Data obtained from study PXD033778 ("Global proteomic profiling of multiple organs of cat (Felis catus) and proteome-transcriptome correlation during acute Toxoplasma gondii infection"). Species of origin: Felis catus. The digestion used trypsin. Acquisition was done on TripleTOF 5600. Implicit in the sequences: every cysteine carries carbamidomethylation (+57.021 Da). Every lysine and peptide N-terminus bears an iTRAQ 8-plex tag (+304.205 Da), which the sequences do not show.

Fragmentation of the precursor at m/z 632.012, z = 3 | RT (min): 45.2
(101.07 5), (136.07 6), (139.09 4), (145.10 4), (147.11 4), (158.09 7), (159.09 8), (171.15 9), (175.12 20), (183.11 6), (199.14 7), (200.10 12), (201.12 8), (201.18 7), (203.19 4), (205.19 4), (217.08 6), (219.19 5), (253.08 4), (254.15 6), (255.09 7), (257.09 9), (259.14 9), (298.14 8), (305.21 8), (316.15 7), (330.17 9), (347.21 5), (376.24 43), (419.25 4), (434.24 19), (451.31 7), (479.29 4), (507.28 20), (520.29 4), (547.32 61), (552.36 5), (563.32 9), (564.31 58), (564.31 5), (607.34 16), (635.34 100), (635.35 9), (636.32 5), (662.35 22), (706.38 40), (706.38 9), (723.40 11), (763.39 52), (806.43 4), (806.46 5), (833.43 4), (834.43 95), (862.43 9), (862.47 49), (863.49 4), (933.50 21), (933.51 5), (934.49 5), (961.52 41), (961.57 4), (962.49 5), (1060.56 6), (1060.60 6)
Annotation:
ion	m/z
imm. Q	101.07
y1-NH3	158.09
VV-CO internal	171.15
y1	175.12
VT-H2O internal	183.11
VV internal	199.14
AQ internal	200.10
VT internal	201.12
TD internal	217.08
y2-NH3	259.14
VTD-H2O internal	298.14
VTD internal	316.15
y3-NH3	330.17
y3	347.21
b1	376.24
y4	434.24
a2	479.29
b2	507.28
y5	547.32
b3	564.31
b4	635.35
y6	662.35
b5	706.38
y7	763.39
b6	834.43
y8	862.47
b7	933.51
y9	961.52
y10	1060.60
Peptide: AMGAAQVVVTDLSATR
How sure: 0.99
Molecular formula: C73[13C]7H140N23[15N]O26S; Theoretical neutral mass: 1893.0297 Da; Matched intensity: 58%; Backbone bonds with an ion: 14 of 15; From protein: Sorbitol dehydrogenase (SORD, A0ABI8A7R5); Protein positions: 193-208; Observed mass: 1893.014 Da; Order not shown by the fragments: A14-T15